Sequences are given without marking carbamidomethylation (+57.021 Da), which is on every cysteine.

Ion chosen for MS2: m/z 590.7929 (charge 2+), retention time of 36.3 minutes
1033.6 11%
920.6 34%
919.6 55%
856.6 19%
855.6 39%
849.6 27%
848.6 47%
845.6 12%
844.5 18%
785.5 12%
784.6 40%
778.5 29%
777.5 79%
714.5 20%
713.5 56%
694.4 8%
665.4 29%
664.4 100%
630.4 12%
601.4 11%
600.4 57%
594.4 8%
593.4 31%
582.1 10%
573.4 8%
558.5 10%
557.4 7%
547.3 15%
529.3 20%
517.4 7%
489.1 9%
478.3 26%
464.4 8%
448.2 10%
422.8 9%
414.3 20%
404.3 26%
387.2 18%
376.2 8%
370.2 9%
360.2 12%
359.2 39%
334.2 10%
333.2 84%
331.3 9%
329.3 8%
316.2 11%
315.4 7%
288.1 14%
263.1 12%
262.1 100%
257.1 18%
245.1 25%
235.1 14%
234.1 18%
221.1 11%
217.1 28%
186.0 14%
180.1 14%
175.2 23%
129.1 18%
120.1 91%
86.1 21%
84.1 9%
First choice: FNAALADM[Oxidation]GVR
Confidence: almost certain
Chemical formula: C50H81N15O16S
Monoisotopic mass: 1179.5706 Da
Cleavages seen: 9 of 10
Source protein: Uncharacterized protein (TGME49_246720, A0A125YIW9)
Location: 62-72
Species: Toxoplasma gondii
Residues whose order the peaks leave open: G9-V10
Peak assignments:
262.1  b2
664.4  y6
333.2  b3
777.5  y7
919.6  y9
848.6  y8
920.6  y9 13C
593.4  y5
665.4  y6 13C
778.5  y7 13C
849.6  y8 13C
478.3  y4
404.3  b4
245.1  b2-NH3
175.2  y1
86.1  L/I immonium
387.2  b4-NH3
234.1  a2
1033.6  y10
316.2  b3-NH3
582.1  prec-H2O(2+)
331.3  y3
376.2  a4
594.4  y5 13C
315.4  b3-H2O

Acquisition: Taxon: Toxoplasma gondii. The digestion used trypsin. Tandem mass spectra were obtained on Orbitrap Eclipse. Low-resolution MS/MS; allow 0.5 m/z on fragment masses.